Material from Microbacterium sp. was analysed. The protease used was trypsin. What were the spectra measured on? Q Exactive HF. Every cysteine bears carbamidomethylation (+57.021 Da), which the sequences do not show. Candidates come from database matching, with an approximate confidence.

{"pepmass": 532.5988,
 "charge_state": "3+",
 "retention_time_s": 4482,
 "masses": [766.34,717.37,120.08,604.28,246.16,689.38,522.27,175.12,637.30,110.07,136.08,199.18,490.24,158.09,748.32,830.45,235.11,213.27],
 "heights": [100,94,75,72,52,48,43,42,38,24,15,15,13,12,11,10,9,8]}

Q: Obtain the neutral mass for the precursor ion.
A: Neutral mass = 3 × (m/z − 1.00728) = 1594.775 Da.

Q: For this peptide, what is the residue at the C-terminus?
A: R = arginine.

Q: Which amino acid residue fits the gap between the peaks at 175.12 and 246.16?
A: Gap 71.04: alanine (A), residue mass 71.04.

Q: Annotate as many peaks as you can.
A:
y1 +R: 175.12
y2 +A: 246.16
y4 +FE: 522.27
y5 +D: 637.30
y6 +E: 766.34
b4: 490.24
b5 +N: 604.28
b6 +L: 717.37
b7 +I: 830.45
y1-NH3: 158.09
y6-H2O: 748.32
a6: 689.38
immonium F: 120.08

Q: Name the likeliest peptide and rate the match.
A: FRADNLIEDFEAR, probability 0.99

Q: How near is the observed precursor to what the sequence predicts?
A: Calculated m/z 532.5986 implies an error of +0.4 ppm.

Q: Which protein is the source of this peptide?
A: Glycine--tRNA ligase (glyQS, A0A2T7WX27, Microbacterium testaceum), residues 99 to 111; it is shared, with other genes numbering 1.